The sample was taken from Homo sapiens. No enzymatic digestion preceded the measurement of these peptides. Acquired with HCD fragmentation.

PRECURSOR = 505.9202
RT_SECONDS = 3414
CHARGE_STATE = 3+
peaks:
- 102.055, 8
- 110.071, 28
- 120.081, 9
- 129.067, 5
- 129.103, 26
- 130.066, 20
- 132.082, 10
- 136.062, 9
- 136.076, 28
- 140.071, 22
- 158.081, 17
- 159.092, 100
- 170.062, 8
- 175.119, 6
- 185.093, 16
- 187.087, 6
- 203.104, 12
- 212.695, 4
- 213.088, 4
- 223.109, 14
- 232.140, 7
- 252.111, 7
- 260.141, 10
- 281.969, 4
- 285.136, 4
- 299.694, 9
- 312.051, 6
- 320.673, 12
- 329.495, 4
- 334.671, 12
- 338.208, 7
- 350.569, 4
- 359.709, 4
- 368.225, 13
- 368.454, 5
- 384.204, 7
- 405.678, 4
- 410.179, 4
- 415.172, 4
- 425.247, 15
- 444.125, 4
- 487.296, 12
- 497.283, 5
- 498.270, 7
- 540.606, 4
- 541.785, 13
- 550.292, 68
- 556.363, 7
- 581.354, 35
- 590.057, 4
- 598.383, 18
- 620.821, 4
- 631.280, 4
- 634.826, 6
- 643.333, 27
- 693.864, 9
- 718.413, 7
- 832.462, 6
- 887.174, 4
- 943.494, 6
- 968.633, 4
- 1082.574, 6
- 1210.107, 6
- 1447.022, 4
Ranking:
- ETWSYNHPIRGR [99%]
PTMs: none | Molecular formula: C67H98N22O19 | Theoretical neutral mass: 1514.7379 Da | Share of listed intensity explained: 58% | Protein: NAD kinase (NADK, O95544) | Species: Homo sapiens | Residues whose order the peaks leave open: S4-Y5, P8-R10
Assignments: 102.055: a1; 110.071: immonium H; 136.076: immonium Y; 159.092: immonium W; 175.119: y1; 203.104: a2; 213.088: b2-H2O; 232.140: y2; 252.111: NH internal; 299.694: y5 2+; 359.709: y6-NH3 2+; 368.225: y6 2+; 415.172: YNH internal; 425.247: y7 2+; 498.270: y8-NH3 2+; 541.785: y9-NH3 2+; 550.292: y9 2+; 581.354: y5-NH3; 598.383: y5; 634.826: y10-NH3 2+; 643.333: y10 2+; 693.864: y11 2+; 718.413: y6-NH3; 832.462: y7-NH3